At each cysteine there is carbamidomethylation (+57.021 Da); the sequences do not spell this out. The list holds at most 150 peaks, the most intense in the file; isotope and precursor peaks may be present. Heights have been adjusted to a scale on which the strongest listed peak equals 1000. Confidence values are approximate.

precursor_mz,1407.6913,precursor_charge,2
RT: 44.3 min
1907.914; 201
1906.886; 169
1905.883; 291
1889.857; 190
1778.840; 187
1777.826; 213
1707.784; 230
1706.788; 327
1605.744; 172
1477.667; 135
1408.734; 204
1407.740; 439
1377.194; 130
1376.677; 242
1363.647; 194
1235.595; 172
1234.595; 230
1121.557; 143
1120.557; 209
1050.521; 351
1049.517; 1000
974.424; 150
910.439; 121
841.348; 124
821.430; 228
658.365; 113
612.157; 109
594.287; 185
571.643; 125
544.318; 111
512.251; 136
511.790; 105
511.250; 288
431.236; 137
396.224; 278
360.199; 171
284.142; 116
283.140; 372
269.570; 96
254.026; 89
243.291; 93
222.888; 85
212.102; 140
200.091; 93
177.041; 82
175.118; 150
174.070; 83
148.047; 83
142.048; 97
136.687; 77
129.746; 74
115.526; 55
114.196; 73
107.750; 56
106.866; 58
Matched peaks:
* 175.118 = y1
* 360.199 = y3
* 431.236 = y4
* 544.318 = y5
* 658.365 = y6
* 821.430 = y7
* 1049.517 = y9
* 1120.557 = y10
* 1234.595 = y11
* 1363.647 = y12
* 1605.744 = y14
* 1706.788 = y15
* 1777.826 = y16
* 1905.883 = y17
* 212.102 = PN internal
* 283.140 = PNA internal
* 396.224 = PNAI internal
* 511.250 = PNAID internal
* 284.142 = PNA internal isotope
* 512.251 = PNAID internal isotope
* 1050.521 = y9 isotope
* 1121.557 = y10 isotope
* 1235.595 = y11 isotope
* 1707.784 = y15 isotope
* 1778.840 = y16 isotope
* 1906.886 = y17 isotope
Peptide candidates:
  VVPNAIDTVQATQNENAPMYNLAGQR, 0.99
Mods: none | Molecular formula: C119H192N36O41S | Calculated monoisotopic mass: 2813.3766 Da | Explained intensity: 63% | Backbone bonds with an ion: 14 of 25 | Neutral mass: 2813.368 Da | Residues whose order the peaks leave open: V1-V9, Q13-N14, P18-M19, G24-Q25

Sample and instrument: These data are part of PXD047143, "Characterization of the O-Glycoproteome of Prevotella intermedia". The sample under study is from Prevotella intermedia ATCC 25611 = DSM 20706. Sample conditions: strain: ATCC 25611. Proteins were subjected to digestion with trypsin. Source instrument: Orbitrap Fusion Lumos.